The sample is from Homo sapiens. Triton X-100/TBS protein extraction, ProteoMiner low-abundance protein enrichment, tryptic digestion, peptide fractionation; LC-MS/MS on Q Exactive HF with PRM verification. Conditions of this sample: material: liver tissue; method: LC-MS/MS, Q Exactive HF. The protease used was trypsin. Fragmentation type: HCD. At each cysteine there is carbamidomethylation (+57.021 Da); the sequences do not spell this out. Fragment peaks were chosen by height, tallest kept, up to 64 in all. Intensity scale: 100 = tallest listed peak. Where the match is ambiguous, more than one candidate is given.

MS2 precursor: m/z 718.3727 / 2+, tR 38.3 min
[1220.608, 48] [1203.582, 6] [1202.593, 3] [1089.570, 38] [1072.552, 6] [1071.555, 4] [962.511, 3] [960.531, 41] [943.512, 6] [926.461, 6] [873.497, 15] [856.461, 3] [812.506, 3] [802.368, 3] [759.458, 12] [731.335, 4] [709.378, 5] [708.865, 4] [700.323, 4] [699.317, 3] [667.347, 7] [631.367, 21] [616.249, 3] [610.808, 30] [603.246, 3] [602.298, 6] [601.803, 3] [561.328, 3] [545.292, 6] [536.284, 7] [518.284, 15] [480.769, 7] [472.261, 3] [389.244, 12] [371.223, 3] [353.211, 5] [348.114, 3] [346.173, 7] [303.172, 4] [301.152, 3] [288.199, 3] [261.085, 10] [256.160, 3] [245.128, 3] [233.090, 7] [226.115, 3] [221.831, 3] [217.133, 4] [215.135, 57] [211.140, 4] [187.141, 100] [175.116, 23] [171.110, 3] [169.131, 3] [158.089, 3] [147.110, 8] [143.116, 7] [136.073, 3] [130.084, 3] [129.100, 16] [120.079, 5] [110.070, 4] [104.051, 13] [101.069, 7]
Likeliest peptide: TLMESNKLETIR at M+1
Confidence: high, 90%
Elemental formula: C60H107N17O21S
Share of listed intensity explained: 80%
From protein: Coiled-coil domain-containing protein 90B, mitochondrial (CCDC90B, Q9GZT6)
Location: 222-233
Organism: Homo sapiens
Precursor neutral mass: 1434.731 Da (M+1 peak)
Order not fixed by the main ion series: none
Marked peaks: immonium M 104.051; y1-NH3 158.089; y1 175.116; a2 187.141; b2 215.135; int LM-CO 217.133; int ME-CO 233.090; int LM 245.128; int ME 261.085; y2 288.199; b3 346.173; int MES 348.114; y6-H2O++ 371.223; y3 389.244; y8++ 480.769; y4 518.284; y9-H2O++ 536.284; y9++ 545.292; y10-H2O++ 601.803; y10-NH3++ 602.298; y10++ 610.808; y5 631.367; y11++ 667.347; precursor-H2O++ 708.865; y6 759.458; y7 873.497; y8-NH3 943.512; y8 960.531; y9-H2O 1071.555; y9-NH3 1072.552; y9 1089.570; y10-H2O 1202.593; y10-NH3 1203.582; y10 1220.608